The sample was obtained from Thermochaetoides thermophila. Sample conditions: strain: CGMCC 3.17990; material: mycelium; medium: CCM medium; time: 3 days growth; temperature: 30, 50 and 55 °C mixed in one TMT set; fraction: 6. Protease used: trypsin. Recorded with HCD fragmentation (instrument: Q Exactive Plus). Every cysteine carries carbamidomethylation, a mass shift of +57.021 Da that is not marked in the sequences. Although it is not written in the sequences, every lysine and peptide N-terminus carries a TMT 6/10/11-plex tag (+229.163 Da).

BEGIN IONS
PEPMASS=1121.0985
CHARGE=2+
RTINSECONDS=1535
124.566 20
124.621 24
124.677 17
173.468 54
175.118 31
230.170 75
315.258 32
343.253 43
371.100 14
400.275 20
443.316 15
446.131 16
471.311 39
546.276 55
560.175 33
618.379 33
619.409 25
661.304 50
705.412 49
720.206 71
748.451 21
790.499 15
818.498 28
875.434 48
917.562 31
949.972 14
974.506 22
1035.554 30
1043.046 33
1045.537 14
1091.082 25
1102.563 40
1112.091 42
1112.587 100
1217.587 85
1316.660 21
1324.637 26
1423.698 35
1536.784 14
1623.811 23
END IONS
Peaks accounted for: precursor-NH3(2+) 1112.587 | whole tag 230.170 | b5 705.412 | b1 343.253 | precursor-H2O(2+) 1112.091 | b3 471.311 | y10 1423.698 | b4 618.379 | a1 315.258 | b7 917.562 | y1 175.118 | y7 1035.554 | b6 818.498 | y9 1324.637 | y3 619.409 | y12 1623.811 | y4 748.451 | b2 400.275 | a3 443.316 | a6 790.499 | y15(2+) 949.972 | y11 1536.784
Sequences that fit:
1. IGAFSIVCESAEESKR	confident, 99%
PTMs: only the fixed ones; Error: -2.3 ppm; Matched intensity: 54%; Bonds covered: 11 of 15; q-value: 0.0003; From protein: Aspartate aminotransferase (CTHT_0000600, G0RYU4); Protein positions: 279-294; Observed mass: 2240.182 Da; Residues the ladder does not order: C8-E9, S10-E12, S14-K15